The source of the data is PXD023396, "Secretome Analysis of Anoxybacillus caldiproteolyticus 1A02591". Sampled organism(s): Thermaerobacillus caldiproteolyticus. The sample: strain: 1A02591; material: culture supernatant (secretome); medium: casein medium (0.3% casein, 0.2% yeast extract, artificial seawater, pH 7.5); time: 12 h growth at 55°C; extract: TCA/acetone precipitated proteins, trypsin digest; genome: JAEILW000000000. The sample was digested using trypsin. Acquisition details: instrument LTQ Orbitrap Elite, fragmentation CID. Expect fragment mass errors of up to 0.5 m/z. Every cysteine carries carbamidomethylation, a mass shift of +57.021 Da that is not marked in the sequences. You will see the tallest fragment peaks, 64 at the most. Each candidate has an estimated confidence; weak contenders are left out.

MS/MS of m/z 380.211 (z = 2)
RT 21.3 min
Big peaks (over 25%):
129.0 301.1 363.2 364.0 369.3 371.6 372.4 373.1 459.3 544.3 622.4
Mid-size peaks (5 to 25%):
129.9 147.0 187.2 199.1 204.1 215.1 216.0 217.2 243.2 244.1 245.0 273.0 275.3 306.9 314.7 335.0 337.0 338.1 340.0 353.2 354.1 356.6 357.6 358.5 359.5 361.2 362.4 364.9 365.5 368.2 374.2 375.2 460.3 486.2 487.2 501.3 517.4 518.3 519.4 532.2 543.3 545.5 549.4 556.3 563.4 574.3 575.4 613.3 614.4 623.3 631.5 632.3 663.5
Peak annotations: y(1)+ +K (147.0); y(2)+ +G (204.1); y(3)+ +A (275.3); y(5)+ +AI (459.3); y(6)+ +Y (622.4); b(2)+ +HY (301.1); b(5)+ +AIA (556.3); b(6)+ +G (613.3); y(1)-H2O+ (129.0); precursor-H2O++ (371.6); b(6)+ isotope (614.4); y(6)+ isotope (623.3)
Best match: HYAIAGK (prob. 0.99)
Modified residues: none
Chemical formula: C35H54N10O9
Monoisotopic mass: 758.4075 Da
Share of listed intensity explained: 28%
Bonds covered: 5 of 6
Source protein: Tautomerase (HNR31_001199, A0A7V9Z5I9)
Location: 50-56
Taxon: Thermaerobacillus caldiproteolyticus
Observed mass: 758.407 Da
Specificity: one end was not made by the enzyme